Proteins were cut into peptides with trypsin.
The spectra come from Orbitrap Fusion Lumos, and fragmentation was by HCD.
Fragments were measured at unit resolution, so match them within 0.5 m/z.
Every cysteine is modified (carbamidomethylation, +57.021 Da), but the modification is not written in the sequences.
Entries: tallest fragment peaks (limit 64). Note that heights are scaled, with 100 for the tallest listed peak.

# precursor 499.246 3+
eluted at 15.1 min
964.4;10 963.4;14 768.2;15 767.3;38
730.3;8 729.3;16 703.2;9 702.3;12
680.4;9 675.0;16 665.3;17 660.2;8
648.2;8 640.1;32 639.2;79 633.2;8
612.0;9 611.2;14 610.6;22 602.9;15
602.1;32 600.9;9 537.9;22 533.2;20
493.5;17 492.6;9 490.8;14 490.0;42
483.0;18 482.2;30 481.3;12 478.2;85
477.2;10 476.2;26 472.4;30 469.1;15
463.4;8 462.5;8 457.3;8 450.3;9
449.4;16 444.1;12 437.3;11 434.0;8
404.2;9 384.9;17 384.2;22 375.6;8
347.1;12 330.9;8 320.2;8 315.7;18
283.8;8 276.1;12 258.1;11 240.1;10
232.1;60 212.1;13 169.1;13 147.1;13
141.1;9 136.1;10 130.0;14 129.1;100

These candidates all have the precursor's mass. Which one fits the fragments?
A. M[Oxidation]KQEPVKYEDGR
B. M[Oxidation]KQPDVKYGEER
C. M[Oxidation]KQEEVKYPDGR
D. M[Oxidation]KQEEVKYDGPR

The answer is A.

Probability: 0.99
Ion assignments: {"136.1": "imm(Y)", "232.1": "y2", "258.1": "b2-H2O", "276.1": "b2", "315.7": "b5^2", "320.2": "y5^2", "347.1": "y3", "384.2": "y6^2", "404.2": "b3", "434.0": "y7^2", "476.2": "y4", "477.2": "y4+i", "482.2": "y8^2", "533.2": "b4", "611.2": "y10^2", "639.2": "y5", "640.1": "y5+i", "675.0": "y11^2", "729.3": "b6", "730.3": "b6+i", "767.3": "y6", "768.2": "y6+i", "963.4": "y8", "964.4": "y8+i"}